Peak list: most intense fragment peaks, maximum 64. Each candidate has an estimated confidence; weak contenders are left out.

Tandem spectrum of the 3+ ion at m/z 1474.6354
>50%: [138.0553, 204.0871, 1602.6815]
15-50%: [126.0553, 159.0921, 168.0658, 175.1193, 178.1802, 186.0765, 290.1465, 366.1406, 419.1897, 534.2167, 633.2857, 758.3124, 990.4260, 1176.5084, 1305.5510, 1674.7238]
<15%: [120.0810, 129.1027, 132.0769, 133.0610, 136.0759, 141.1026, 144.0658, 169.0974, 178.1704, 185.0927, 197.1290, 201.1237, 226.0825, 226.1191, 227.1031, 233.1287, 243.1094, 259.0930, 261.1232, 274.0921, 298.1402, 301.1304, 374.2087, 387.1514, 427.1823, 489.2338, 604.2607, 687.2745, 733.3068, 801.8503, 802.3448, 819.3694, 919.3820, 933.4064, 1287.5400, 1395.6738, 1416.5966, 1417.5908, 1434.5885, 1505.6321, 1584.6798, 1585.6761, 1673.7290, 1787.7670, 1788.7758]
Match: NQPYIDDEWSGLNGLSSADPSSDWNAPAEEWGNWVDEDR, 90%
Mods: none | Elemental formula: C192H265N51O71 | Monoisotopic mass: 4420.8693 Da | Error: +3.4 ppm | Intensity explained: 59% | Backbone bonds with an ion: 17 of 38 | Neutral mass: 4420.884 Da | Residues whose order the peaks leave open: N1-Q2, P3-D7, E8-G11, L12-W24
Peak labels:
ion	m/z
Y immonium	136.08
internal AP-CO	141.10
W immonium	159.09
internal AP	169.10
y1	175.12
internal PS	185.09
internal LS	201.12
b2-NH3	226.08
internal QP	226.12
internal PY-CO	233.13
b2	243.11
internal EE	259.09
internal PY	261.12
y2	290.15
internal PAE	298.14
internal WN	301.13
internal PYI	374.21
internal DPSS	387.15
y3	419.19
internal PAEE	427.18
internal PYID	489.23
y4	534.22
internal PYIDD	604.26
y5	633.29
internal PSSDWN	687.27
internal PYIDDE	733.31
y13++	801.85
y6-NH3	802.34
y6	819.37
y7	933.41
y8	990.43
y9	1176.51
b11-H2O	1287.54
b11	1305.55
y11-H2O	1416.60
y11-H2O isotope	1417.59
y11	1434.59
y12	1505.63
y13-H2O	1584.68
y13-H2O isotope	1585.68
y13	1602.68
y14	1673.73
y14 isotope	1674.72
y15	1787.77
y32++	1788.78

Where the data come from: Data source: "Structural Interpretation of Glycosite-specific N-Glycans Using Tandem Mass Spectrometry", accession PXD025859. Conditions of this sample: organism: Mus musculus; material: brain; treatment: untreated; extract: MAX glycopeptide enrichment. The protease here was trypsin. Fragmentation by HCD; spectra measured on Orbitrap Fusion Lumos.